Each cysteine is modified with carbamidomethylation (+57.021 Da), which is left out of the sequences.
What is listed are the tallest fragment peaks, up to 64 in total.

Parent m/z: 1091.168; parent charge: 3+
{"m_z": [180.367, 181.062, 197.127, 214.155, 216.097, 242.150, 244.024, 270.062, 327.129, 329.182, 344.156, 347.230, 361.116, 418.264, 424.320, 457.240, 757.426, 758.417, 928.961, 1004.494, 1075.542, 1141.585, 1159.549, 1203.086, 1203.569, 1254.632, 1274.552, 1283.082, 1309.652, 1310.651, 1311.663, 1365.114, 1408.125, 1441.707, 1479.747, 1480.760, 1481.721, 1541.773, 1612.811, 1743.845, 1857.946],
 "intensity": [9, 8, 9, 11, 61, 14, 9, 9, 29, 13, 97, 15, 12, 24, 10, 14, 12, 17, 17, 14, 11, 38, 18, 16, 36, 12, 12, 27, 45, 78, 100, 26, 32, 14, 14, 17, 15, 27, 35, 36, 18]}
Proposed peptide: SQQLSYCSTCAEIMATEGLHENETLASLK (0.90)
PTMs: only the fixed ones
Elemental formula: C135H219N37O51S3
Calculated monoisotopic mass: 3270.4843 Da
Cleavages seen: 12 of 28
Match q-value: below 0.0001
Protein match: Guanine nucleotide-binding protein subunit beta-5 (GNB5, O14775)
Residues: 30-58
Taxon: Homo sapiens
Identified fragments:
* 344.16 = b3
* 216.10 = b2
* 1141.59 = y10
* 1743.85 = y16
* 1612.81 = y15
* 1408.13 = y25++
* 327.13 = b3-NH3
* 1541.77 = y14
* 1283.08 = y23++
* 418.26 = y4
* 1159.55 = y21++
* 928.96 = y17++
* 347.23 = y3
* 242.15 = int QL
* 457.24 = b4
* 329.18 = int QLS
* 361.12 = int CAE
* 1274.55 = y23-NH3++
* 214.16 = int QL-CO

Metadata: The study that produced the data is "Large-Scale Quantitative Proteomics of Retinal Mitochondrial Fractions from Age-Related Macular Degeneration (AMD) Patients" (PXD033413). The sample analysed here came from Homo sapiens. The sample: material: retinal pigment epithelium, organelle-enriched fraction; clinical group: early AMD (Minnesota Grading System stage 2). The digest was prepared with trypsin. Which instrument? Orbitrap Fusion Lumos.